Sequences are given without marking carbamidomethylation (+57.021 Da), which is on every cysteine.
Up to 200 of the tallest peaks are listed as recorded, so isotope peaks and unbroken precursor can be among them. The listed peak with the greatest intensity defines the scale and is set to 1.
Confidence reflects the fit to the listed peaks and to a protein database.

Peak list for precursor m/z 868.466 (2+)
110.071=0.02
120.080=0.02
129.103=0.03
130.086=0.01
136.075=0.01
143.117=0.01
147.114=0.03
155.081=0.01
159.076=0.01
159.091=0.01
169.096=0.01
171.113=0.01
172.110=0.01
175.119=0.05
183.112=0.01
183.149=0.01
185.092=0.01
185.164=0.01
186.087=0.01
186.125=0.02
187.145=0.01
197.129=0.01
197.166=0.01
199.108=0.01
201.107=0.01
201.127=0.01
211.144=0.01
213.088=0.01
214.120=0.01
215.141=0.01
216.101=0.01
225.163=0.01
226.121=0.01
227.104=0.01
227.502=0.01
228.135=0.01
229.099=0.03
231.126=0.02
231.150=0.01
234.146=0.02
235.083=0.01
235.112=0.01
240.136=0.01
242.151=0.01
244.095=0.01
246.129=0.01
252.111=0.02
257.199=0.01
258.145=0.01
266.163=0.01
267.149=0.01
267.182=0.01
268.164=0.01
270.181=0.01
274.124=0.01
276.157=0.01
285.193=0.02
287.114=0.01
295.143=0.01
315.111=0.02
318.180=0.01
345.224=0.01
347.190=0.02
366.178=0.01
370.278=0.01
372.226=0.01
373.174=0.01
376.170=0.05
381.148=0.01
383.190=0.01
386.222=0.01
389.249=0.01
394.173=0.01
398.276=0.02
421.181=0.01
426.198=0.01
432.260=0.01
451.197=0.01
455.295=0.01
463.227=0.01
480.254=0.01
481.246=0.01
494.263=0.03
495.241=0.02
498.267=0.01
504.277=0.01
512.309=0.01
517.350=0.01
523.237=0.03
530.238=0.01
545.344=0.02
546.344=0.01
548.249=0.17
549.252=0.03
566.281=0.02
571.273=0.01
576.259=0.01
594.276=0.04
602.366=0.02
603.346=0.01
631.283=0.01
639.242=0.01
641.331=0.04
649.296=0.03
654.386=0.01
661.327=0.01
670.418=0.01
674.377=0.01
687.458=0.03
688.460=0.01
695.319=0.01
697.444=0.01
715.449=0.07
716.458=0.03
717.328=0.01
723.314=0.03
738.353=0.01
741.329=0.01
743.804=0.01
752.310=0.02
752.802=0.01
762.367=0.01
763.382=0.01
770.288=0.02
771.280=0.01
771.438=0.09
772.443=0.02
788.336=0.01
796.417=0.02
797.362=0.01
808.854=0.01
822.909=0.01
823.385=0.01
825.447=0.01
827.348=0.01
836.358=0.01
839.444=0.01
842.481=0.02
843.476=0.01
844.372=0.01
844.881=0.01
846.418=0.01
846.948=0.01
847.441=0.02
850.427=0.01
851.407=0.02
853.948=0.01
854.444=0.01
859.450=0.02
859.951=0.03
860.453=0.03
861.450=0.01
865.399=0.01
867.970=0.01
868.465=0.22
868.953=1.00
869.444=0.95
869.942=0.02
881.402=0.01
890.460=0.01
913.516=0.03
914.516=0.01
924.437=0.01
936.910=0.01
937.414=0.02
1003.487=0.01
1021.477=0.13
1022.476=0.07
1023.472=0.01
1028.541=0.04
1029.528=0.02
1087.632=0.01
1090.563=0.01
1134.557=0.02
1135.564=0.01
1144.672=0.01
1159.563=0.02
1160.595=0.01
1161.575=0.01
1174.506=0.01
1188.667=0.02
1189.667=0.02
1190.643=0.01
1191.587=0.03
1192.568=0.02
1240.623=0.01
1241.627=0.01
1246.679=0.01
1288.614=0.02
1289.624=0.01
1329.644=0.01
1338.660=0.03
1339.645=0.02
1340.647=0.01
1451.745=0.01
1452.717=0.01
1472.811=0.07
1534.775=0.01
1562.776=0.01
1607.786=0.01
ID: KGVLFGLPGAFTPGCSK
Certainty: 99%
Molecular formula: C80H126N20O21S; Intensity explained: 28%; Protein's organism: Bos taurus
Annotation: F immonium (120.080), y1-H2O (129.103), y1-NH3 (130.086), y1 (147.114), b2-NH3 (169.096), b2 (186.125), internal PGA (226.121), y2 (234.146), a3 (257.199), b3-H2O (267.182), b3-NH3 (268.164), internal GVL (270.181), b3 (285.193), internal PGC (315.111), internal LFG (318.180), a4 (370.278), y3-H2O (376.170), y3 (394.173), b4 (398.276), y4 (451.197), a5 (517.350), y5-H2O (530.238), b5 (545.344), b5 M+1 (546.344), y5 (548.249), y5 M+1 (549.252), b6 (602.366), y6-H2O (631.283), y6 (649.296), y13-NH3^2+ (661.327), a7 (687.458), a7 M+1 (688.460), b7-H2O (697.444), b7 (715.449), b7 M+1 (716.458), precursor-H2O^2+ (859.450), precursor-NH3^2+ (859.951), precursor-NH3^2+ M+1 (860.453), precursor^2+ (868.465), y9 (924.437), y10 (1021.477), y10 M+1 (1022.476), y10 M+2 (1023.472), b11 (1087.632), y11 (1134.557), y11 M+1 (1135.564), b12 (1188.667), b12 M+1 (1189.667), y12 (1191.587), y13 (1338.660), y14 (1451.745)

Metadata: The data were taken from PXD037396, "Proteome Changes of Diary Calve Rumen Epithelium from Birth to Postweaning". The material is from Bos taurus. Sample details: strain: Holstein; material: rumen epithelium. Protease used: trypsin. The peptide ions were fragmented by HCD; the mass spectrometer was Q Exactive HF.